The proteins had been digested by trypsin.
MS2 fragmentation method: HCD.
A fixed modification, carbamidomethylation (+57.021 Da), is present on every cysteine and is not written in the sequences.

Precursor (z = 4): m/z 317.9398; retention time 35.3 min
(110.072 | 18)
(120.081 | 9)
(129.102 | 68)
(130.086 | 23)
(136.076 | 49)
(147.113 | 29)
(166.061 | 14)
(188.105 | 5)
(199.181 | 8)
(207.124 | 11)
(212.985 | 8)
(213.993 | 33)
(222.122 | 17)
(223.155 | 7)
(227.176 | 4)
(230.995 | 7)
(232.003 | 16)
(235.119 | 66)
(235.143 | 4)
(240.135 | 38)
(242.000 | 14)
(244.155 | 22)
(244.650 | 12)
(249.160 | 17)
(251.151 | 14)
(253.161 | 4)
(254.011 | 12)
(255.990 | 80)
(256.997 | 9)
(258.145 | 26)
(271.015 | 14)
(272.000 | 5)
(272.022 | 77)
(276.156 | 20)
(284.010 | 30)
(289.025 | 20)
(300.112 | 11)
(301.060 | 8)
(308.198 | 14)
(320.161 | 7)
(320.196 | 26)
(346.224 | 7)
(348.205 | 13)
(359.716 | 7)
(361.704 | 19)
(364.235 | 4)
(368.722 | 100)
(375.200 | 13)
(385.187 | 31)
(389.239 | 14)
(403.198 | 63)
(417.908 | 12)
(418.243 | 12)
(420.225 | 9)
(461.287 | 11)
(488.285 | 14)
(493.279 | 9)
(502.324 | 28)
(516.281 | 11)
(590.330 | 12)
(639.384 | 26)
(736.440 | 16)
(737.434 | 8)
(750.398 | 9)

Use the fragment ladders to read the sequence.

The precursor ion (m/z 317.9398, charge 4+) has a neutral mass of 1267.730 Da.

y series (read from the C-terminus; start 19.018, water plus a proton):
y1 147.113: +128.095 = K
y2 276.156: +129.043 = E
y3 389.239: +113.083 = L/I
y4 502.324: +113.085 = L/I
y5 639.384: +137.060 = H
y6 736.440: +97.056 = P
Whole peptide (MH+) minus the last y ion: 532.30 = a gap of unknown composition

That gives [532.30]PHLLEK; these steps do not settle the rest. Read L as L or I.

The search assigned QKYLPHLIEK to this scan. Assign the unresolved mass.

The gap of 532.30 is QKYL, calculated 532.301.
The peptide's calculated mass is 1267.729 Da.

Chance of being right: 0.99
Labelled peaks:
| m/z | ion |
|---|---|
| 147.113 | y1 |
| 276.156 | y2 |
| 389.239 | y3 |
| 502.324 | y4 |
| 639.384 | y5 |
| 320.196 | y5(2+) |
| 736.440 | y6 |
| 368.722 | y6(2+) |
| 420.225 | b3 |
| 129.102 | y1-18 |
| 130.086 | y1-17 |
| 258.145 | y2-18 |
| 359.716 | y6-18(2+) |
| 240.135 | b2-17 |
| 403.198 | b3-17 |
| 516.281 | b4-17 |
| 750.398 | b6-17 |
| 348.205 | internal-LPH |
| 364.235 | internal-HLI |
| 461.287 | internal-LPHL |
| 493.279 | internal-HLIE |
| 590.330 | internal-PHLIE |
| 110.072 | immonium H |
| 136.076 | immonium Y |